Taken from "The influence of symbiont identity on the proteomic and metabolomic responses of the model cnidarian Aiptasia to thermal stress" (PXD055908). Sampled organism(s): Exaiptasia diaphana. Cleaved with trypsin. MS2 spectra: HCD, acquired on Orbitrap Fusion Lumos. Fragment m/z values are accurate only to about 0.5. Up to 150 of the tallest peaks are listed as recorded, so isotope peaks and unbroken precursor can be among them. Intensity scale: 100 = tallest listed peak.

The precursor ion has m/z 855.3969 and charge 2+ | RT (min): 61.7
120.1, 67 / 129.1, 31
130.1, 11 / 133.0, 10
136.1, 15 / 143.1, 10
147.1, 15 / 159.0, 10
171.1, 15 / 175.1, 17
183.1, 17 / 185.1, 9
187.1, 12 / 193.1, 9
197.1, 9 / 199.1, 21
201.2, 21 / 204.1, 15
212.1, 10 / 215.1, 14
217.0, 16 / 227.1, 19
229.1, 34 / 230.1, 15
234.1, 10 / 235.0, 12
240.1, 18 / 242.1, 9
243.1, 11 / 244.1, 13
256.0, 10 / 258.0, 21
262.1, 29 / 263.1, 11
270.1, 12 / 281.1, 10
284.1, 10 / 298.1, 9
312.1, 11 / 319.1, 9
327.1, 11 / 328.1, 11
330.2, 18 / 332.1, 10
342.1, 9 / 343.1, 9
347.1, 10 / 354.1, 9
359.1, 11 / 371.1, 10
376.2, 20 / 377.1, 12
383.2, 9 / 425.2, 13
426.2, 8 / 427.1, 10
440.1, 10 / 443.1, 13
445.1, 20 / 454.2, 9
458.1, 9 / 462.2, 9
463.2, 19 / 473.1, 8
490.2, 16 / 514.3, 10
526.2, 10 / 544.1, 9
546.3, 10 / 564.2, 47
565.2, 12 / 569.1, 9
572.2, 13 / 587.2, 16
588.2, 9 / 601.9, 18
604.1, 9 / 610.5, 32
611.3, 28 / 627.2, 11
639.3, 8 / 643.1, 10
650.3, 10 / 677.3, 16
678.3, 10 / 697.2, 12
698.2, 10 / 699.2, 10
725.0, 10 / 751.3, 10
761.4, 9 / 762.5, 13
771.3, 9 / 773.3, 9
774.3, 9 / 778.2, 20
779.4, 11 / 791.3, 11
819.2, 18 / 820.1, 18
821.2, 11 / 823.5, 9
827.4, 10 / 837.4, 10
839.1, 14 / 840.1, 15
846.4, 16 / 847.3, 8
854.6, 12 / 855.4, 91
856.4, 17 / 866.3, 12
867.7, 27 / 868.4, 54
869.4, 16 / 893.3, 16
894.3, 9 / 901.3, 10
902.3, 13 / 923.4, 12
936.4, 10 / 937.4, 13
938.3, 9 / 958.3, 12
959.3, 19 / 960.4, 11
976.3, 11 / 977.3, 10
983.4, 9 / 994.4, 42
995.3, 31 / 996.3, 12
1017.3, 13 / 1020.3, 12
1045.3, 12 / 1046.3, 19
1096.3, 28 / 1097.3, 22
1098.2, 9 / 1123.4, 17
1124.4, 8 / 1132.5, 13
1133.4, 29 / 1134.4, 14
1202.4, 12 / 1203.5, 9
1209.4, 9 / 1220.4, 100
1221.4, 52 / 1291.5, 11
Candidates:
* LDFNPETDTITGSDGK (0.99)
Modified residues: none | Elemental formula: C72H112N18O30 | Theoretical neutral mass: 1708.7792 Da | Precursor mass error: +0.0 ppm | Share of listed intensity explained: 30% | Backbone bonds with an ion: 13 of 15 | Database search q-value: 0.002 | Source protein: Aconitate hydratase, mitochondrial (A0A913X5C2) | Protein positions: 505-520 | Species: Exaiptasia diaphana | Precursor neutral mass: 1708.779 Da | Residues whose order the peaks leave open: L1-D2, G12-S13
Annotated peaks:
mz,ion
147.1,y_1
204.1,y_2
319.1,y_3
463.2,y_5
564.2,y_6
677.3,y_7
778.2,y_8
893.3,y_9
994.4,y_10
1123.4,y_11
1220.4,y_12
610.5,y_12^2
229.1,b_2
376.2,b_3
490.2,b_4
587.2,b_5
129.1,y_1-H2O
473.1,b_4-NH3
201.2,a_2
462.2,a_4
846.4,p-H2O^2
120.1,imm(F)
565.2,y_6 isotope
779.4,y_8 isotope
894.3,y_9 isotope
995.3,y_10 isotope
1124.4,y_11 isotope
1221.4,y_12 isotope